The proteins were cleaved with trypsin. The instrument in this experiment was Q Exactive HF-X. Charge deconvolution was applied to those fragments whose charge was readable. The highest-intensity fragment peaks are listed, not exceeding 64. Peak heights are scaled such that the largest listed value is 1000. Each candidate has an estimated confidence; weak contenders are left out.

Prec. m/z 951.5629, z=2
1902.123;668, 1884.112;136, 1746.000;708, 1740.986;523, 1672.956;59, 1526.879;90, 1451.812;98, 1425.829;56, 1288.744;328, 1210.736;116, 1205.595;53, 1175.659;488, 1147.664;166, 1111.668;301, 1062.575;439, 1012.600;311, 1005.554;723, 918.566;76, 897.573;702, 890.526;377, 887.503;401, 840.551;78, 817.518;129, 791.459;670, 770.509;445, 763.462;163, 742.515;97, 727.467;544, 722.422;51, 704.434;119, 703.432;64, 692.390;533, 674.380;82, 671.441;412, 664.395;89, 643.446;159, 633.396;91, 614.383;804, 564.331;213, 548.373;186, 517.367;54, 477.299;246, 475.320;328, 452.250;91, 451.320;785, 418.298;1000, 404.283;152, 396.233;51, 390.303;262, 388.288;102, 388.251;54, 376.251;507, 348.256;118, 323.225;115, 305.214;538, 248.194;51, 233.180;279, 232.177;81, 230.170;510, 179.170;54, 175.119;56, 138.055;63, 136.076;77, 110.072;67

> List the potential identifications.
[+304.2071]-ATSQVVN[+0.9840]GIIYK[+304.2071]
Probability correct: 99%
Lower-ranked matches: nothing close

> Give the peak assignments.
* 614.383 = y2
* 451.320 = y1
* 1005.554 = b7
* 897.573 = y5
* 791.459 = b5
* 1902.123 = precursor
* 727.467 = y3
* 305.214 = whole tag
* 692.390 = b4
* 376.251 = b1
* 1175.659 = b9
* 1062.575 = b8
* 890.526 = b6
* 1288.744 = b10
* 1012.600 = y6
* 1111.668 = y7
* 477.299 = b2
* 564.331 = b3
* 1147.664 = a9
* 763.462 = a5
* 348.256 = a1
* 1210.736 = y8
* 1451.812 = b11
* 1526.879 = y11
* 664.395 = a4
* 674.380 = b4-H2O
* 840.551 = y4
* 136.076 = imm Y
* 1425.829 = y10